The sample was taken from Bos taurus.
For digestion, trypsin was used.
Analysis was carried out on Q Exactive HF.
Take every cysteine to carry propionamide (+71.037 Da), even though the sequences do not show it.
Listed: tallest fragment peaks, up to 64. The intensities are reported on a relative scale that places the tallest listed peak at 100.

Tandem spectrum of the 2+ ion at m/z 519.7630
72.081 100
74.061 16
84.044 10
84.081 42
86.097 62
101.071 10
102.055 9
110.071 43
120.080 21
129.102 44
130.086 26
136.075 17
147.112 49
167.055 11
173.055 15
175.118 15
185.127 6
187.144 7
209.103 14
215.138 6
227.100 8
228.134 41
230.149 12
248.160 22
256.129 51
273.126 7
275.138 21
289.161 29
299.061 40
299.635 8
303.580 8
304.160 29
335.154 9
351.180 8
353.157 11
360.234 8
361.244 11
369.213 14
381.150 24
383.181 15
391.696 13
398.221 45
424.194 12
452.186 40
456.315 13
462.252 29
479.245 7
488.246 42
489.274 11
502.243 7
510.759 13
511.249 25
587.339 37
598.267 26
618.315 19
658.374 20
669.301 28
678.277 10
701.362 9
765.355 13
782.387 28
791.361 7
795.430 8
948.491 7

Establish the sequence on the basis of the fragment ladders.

The neutral mass is 1037.511 Da for the 2+ precursor at m/z 519.7630.

y series, read from the C-terminus, starting from water plus a proton (19.018):
y1 147.112: +128.094 = K
y2 248.160: +101.048 = T
y3 361.244: +113.084 = L/I
y5 587.339: +226.095 = a gap that could be E + P
y6 658.374: +71.035 = A
y7 795.430: +137.056 = H
From the final y ion to the whole peptide (MH+): 243.09 = a gap that could be D + Q, or E + N, or G + W

For the b series, read from the N-terminus and start from a proton (1.007):
b2 173.055: +172.048 = a gap that could be D + G
b4 381.150: +208.095 = a gap that could be A + H
b5 452.186: +71.036 = A
b7 678.277: +226.091 = a gap that could be E + P
b8 791.361: +113.084 = L/I
Remaining mass between the last b ion and MH+ - H2O: 229.15 = a gap that could be K + T

The complement of y 795.430 lies 71.04 from b 173.055: A

From these steps alone: [172.048]AHA[226.091]LTK. L = Leu or Ile.

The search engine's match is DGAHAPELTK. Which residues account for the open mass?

Gap 172.048 -> DG (172.048)
Gap 226.091 -> PE (226.095)
Its calculated mass is 1037.514 Da, and the precursor gives 1037.511.

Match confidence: 99%
Matched peaks: y1 at 147.112, y2 at 248.160, y3 at 361.244, y5 at 587.339, y6 at 658.374, y7 at 795.430, y7^2 at 398.221, y9^2 at 462.252, b2 at 173.055, b4 at 381.150, b5 at 452.186, b7 at 678.277, b8 at 791.361, y1-H2O at 129.102, y1-NH3 at 130.086, y2-H2O at 230.149, a4 at 353.157, a5 at 424.194, p-H2O^2 at 510.759, p-NH3^2 at 511.249, Imm-T at 74.061, Imm-E-H2O at 84.044, Imm-K-NH3 at 84.081, Imm-L/I at 86.097, Imm-E at 102.055, Imm-H at 110.071